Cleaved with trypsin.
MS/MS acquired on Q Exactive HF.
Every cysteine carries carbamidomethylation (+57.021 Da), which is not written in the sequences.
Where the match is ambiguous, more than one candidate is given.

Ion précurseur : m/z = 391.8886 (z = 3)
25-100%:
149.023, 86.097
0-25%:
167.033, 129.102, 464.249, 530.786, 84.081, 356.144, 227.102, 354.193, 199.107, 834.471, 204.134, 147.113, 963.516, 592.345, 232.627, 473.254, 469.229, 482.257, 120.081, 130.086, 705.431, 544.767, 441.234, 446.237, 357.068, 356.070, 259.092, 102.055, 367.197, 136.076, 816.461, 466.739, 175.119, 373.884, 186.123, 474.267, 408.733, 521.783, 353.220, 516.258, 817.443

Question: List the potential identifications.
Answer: LPEEIKPYGK
ID confidence: secure

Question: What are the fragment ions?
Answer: y1 (147.113), y2 (204.134), y3 (367.197), y4 (464.249), y4++ (232.627), y5 (592.345), y6 (705.431), y6++ (353.220), y7 (834.471), y8 (963.516), y8++ (482.257), y9++ (530.786), y9+++ (354.193), b4 (469.229), y1-H2O (129.102), y1-NH3 (130.086), y2-H2O (186.123), y4-H2O (446.237), y7-H2O (816.461), y7-NH3 (817.443), y7-H2O++ (408.733), y8-H2O++ (473.254), y9-H2O++ (521.783), a4 (441.234), PEE internal (356.144), imm(K-NH3) (84.081), imm(L/I) (86.097), imm(E) (102.055), imm(Y) (136.076)